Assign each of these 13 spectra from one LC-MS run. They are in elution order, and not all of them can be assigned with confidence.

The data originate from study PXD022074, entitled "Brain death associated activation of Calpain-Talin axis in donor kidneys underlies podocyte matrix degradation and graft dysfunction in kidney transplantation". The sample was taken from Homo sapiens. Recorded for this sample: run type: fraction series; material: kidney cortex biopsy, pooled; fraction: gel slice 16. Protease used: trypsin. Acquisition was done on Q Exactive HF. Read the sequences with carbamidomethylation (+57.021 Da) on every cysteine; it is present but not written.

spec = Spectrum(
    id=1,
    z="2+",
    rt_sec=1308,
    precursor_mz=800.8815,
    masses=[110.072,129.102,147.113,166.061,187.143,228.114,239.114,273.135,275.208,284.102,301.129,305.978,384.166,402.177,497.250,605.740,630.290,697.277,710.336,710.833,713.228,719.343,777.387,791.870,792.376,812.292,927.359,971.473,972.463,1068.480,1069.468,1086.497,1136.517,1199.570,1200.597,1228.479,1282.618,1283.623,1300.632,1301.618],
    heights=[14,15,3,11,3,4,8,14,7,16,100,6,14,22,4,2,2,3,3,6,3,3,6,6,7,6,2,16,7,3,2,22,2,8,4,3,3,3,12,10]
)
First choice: no confident match
Measured neutral mass: 1599.748 Da

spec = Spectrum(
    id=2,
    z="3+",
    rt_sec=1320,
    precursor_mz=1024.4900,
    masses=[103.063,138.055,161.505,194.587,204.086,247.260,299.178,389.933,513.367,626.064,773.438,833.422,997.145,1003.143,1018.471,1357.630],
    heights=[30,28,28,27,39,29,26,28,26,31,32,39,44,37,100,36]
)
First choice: unassigned
Measured neutral mass: 3070.448 Da

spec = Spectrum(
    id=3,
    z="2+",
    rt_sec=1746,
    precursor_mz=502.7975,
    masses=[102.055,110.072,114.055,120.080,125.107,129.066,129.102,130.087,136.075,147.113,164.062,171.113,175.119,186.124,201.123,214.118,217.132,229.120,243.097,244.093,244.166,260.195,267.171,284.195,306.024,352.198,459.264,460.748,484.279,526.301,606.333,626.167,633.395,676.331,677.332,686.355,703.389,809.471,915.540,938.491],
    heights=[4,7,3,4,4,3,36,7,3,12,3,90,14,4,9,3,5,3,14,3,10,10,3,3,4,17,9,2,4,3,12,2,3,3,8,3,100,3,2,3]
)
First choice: none found
Measured neutral mass: 1003.580 Da

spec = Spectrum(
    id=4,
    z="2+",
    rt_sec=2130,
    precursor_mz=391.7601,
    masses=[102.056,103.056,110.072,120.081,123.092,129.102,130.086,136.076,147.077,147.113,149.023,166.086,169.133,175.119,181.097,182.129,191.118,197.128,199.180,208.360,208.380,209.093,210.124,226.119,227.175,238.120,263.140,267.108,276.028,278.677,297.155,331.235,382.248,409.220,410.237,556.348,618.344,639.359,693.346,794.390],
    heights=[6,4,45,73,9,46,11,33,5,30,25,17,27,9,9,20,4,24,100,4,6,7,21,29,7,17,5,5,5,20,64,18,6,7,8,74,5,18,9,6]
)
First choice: unknown
Measured neutral mass: 781.506 Da

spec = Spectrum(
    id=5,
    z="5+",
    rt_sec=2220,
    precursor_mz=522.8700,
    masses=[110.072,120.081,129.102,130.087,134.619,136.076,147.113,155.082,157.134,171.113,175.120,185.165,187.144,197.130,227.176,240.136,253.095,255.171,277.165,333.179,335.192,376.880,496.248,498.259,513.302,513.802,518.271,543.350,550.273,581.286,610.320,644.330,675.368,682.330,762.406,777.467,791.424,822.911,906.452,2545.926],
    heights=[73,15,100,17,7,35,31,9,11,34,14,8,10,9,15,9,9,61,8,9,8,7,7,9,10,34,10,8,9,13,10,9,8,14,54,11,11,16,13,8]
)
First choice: unidentified
Measured neutral mass: 2609.314 Da

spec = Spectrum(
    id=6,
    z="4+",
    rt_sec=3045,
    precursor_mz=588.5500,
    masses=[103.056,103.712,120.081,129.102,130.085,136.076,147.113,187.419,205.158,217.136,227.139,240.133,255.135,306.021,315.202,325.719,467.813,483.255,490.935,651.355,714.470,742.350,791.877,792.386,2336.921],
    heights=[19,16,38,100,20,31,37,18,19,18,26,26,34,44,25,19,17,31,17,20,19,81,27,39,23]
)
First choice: none found
Measured neutral mass: 2350.171 Da

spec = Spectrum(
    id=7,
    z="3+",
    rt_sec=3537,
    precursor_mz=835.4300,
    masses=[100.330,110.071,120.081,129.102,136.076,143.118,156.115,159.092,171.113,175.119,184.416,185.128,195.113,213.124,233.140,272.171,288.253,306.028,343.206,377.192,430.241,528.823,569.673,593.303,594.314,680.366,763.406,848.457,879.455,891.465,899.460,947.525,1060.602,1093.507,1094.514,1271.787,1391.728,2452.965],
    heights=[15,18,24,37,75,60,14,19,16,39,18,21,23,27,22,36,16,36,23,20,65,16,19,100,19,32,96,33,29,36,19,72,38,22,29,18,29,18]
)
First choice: unassigned
Measured neutral mass: 2503.268 Da

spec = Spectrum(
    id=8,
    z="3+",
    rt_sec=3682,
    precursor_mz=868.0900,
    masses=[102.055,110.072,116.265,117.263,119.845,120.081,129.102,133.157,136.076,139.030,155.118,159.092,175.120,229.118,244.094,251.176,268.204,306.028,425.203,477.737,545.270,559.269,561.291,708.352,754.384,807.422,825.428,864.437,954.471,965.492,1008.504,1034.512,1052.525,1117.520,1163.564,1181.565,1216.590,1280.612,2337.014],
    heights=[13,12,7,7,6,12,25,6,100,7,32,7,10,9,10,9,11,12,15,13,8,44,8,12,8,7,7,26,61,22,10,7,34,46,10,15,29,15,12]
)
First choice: no peptide assigned
Measured neutral mass: 2601.248 Da

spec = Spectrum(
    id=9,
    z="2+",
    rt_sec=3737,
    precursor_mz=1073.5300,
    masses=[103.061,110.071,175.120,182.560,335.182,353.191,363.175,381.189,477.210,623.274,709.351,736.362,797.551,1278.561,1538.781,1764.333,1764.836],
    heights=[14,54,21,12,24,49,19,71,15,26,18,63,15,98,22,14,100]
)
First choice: no reliable match
Measured neutral mass: 2145.045 Da

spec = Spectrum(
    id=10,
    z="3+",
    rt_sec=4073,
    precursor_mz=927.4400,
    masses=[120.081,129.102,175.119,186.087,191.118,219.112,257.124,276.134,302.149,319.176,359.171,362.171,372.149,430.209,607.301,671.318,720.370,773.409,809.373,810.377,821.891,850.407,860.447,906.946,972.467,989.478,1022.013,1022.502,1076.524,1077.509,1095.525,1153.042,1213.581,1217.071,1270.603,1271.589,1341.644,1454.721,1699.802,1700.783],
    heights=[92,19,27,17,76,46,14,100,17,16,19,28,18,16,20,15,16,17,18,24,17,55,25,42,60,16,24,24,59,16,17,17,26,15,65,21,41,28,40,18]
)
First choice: not identified
Measured neutral mass: 2779.298 Da

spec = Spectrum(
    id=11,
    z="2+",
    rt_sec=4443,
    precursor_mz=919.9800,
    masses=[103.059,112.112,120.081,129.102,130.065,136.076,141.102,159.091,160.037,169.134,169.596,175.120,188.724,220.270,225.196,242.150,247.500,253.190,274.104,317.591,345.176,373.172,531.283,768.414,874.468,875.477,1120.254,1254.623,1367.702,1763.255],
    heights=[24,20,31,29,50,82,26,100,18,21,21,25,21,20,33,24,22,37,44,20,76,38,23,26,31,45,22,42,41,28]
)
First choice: unknown
Measured neutral mass: 1837.945 Da

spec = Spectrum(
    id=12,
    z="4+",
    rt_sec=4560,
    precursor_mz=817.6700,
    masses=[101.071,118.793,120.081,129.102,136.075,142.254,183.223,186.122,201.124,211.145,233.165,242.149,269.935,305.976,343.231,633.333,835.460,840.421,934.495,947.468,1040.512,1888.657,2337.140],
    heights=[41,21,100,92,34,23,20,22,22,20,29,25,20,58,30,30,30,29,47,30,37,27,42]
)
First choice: not identified
Measured neutral mass: 3266.651 Da

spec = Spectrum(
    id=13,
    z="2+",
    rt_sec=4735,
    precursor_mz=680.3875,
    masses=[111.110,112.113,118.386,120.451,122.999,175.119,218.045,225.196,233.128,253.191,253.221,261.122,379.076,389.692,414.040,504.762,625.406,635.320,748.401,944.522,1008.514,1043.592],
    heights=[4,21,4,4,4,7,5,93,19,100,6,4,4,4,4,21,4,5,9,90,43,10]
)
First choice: unassigned
Measured neutral mass: 1358.760 Da